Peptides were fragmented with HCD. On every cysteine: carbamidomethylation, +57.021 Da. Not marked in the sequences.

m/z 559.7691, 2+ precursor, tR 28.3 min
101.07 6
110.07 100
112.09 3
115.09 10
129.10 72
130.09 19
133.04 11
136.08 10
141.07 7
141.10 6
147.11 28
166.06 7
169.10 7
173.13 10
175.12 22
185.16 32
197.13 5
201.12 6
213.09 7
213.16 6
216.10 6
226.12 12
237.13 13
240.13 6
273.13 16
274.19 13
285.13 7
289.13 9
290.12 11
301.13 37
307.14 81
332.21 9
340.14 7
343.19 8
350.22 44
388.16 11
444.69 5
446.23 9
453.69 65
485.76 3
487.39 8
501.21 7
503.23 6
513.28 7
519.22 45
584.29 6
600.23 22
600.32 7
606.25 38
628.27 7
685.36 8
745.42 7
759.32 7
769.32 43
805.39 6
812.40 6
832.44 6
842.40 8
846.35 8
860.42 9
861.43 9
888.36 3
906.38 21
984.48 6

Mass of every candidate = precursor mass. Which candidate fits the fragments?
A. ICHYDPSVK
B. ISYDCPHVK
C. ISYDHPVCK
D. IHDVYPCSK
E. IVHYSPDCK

E, sequence IVHYSPDCK. A count of matched b and y ions gives 2 for A, 3 for B, 5 for C, 2 for D and 12 for E.

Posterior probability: 99%
What each peak is: [(110.07, "H immonium"), (129.10, "y_1-H2O"), (130.09, "y_1-NH3"), (133.04, "C(cam) immonium"), (136.08, "Y immonium"), (147.11, "y_1"), (185.16, "a_2"), (213.09, "int PD"), (213.16, "b_2"), (237.13, "int VH"), (273.13, "int HY-CO"), (289.13, "y_2-H2O"), (290.12, "y_2-NH3"), (301.13, "int HY"), (307.14, "y_2"), (332.21, "b_3-H2O"), (350.22, "b_3"), (388.16, "int HYS"), (444.69, "y_7-H2O^2+"), (453.69, "y_7^2+"), (501.21, "y_4-H2O"), (503.23, "y_8^2+"), (519.22, "y_4"), (600.32, "b_5"), (606.25, "y_5"), (769.32, "y_6"), (812.40, "b_7"), (888.36, "y_7-H2O"), (906.38, "y_7")]